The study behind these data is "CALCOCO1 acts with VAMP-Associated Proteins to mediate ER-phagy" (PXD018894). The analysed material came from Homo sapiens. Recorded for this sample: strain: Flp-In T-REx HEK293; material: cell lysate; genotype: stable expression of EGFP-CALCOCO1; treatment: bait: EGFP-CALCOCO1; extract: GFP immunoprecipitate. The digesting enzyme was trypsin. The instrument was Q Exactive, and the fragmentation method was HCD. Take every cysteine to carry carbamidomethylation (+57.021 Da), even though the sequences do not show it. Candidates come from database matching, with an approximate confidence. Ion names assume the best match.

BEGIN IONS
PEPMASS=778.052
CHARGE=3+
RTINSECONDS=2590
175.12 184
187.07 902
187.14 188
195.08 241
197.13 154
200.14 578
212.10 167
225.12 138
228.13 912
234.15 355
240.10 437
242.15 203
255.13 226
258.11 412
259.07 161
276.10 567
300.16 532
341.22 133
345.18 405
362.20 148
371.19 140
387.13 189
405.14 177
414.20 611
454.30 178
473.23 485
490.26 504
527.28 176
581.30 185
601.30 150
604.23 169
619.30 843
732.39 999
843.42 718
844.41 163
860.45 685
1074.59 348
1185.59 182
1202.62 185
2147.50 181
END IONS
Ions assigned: y2 +SK = 234.15, y3 +Q = 362.20, y4 +Q = 490.26, y5 +E = 619.30, y6 +L = 732.39, y7 +Q = 860.45, y9 +TL = 1074.59, y10 +Q = 1202.62, b2 +DA = 187.07, b3 +L = 300.16, b4 +N = 414.20, b5 +L = 527.28, y3-NH3 = 345.18, y4-NH3 = 473.23, y5-H2O = 601.30, y7-NH3 = 843.42, b6-NH3 = 581.30, int. LN-CO = 200.14, int. LN = 228.13, int. QE-H2O = 240.10, int. LQ = 242.15, int. QE = 258.11, int. QM(ox) = 276.10, int. LNL = 341.22, int. QLE = 371.19, int. M(ox)QE-H2O = 387.13, int. M(ox)QE = 405.14
Interpretation: DALNLAQM(ox)QEQTLQLEQQSK - firm
Modified residues: oxidation on M8
Chemical formula: C96H162N28O37S
Monoisotopic mass: 2331.1376 Da
Matched intensity: 84%
Backbone bonds with an ion: 12 of 19
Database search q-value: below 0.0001
Observed mass: 2331.134 Da
Residues whose order the peaks leave open: D1-A2, A6-E10, T12-L13, S19-K20